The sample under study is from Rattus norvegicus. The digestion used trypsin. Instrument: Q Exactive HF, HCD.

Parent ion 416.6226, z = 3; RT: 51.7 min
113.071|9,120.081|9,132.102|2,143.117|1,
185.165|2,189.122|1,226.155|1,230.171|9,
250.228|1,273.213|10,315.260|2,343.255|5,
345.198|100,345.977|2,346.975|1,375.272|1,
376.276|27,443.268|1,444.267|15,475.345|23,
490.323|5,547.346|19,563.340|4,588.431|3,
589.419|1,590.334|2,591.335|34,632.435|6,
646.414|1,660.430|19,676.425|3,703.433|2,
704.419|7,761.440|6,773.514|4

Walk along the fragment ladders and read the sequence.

Taking the precursor at m/z 416.6226 with its charge of 3+, we get a neutral mass of 1246.846 Da.

y ladder, read from the C-terminal end, beginning with water plus a proton (19.018):
y1 376.276: +357.258 = K(+229.16)
y2 475.345: +99.069 = V
y3 588.431: +113.086 = L/I
From: last y ion; to: whole peptide (MH+); difference: 659.42 = a gap of unknown composition

b ions read from the N-terminal end; the starting point is a proton (1.007):
b1 343.255: +342.248 = L/I with the terminal +229.16
b2 490.323: +147.068 = F
b3 547.346: +57.023 = G
b4 660.430: +113.084 = L/I
b5 773.514: +113.084 = L/I
Final b -> MH+ less water: 456.33 = a mass that would fit K(+229.16) + V

The peptide matched here is (+229.16)-LFGLLVK(+229.16); its mass is calculated as 1246.842 Da. The steps do not tell L from I, so the letters chosen there are not shown by the ladders.

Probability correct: 0.99
What each peak is:
mz,ion
120.081,imm F
230.171,tag ion
315.260,a1
343.255,b1
376.276,y1
475.345,y2
490.323,b2
547.346,b3
588.431,y3
632.435,a4
660.430,b4
773.514,b5